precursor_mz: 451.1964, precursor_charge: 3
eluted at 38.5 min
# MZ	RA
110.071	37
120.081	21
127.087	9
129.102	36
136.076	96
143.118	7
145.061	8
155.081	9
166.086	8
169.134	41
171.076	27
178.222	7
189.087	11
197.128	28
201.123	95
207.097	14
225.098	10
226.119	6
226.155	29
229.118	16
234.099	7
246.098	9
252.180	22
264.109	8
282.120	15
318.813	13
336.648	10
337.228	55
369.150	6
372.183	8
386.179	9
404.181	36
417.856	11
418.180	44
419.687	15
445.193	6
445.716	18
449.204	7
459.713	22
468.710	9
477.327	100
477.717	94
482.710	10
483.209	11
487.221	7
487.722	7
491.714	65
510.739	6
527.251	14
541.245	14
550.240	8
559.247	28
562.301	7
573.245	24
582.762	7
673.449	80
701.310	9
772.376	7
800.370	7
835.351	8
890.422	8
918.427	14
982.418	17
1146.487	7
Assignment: GSHSM[Oxidation]RYFYTS
Match confidence: 0.99
Formula: C59H82N16O19S
Theoretical neutral mass: 1350.5663 Da
Share of listed intensity explained: 30%
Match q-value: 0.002
Organism: Homo sapiens
Neutral mass: 1350.567 Da
Order taken from the database: G1-S2, M5-R6, T10-S11
Assigned peaks: 207.097 y2+, 145.061 b2+, 282.120 b3+, 369.150 b4+, 336.648 b6++, 835.351 b7+, 418.180 b7++, 982.418 b8+, 491.714 b8++, 573.245 b9++, 189.087 y2-H2O+, 264.109 b3-H2O+, 918.427 b8-CH4SO+, 482.710 b8-H2O++, 445.193 p-H2O+++, 110.071 immonium H, 120.081 immonium F, 136.076 immonium Y, 483.209 b8-H2O++ isotope

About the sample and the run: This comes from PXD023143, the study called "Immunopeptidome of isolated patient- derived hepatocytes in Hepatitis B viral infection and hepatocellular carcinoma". Derived from Homo sapiens. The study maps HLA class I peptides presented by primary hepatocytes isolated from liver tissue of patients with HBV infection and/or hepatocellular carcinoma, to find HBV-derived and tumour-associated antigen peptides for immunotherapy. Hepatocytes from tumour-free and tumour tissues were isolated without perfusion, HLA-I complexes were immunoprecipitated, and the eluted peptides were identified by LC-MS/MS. Sample conditions: extract: HLA-I bound peptides (immunoprecipitation). The experiment did not involve protease digestion of the sample. Instrument: Orbitrap Fusion Lumos, HCD.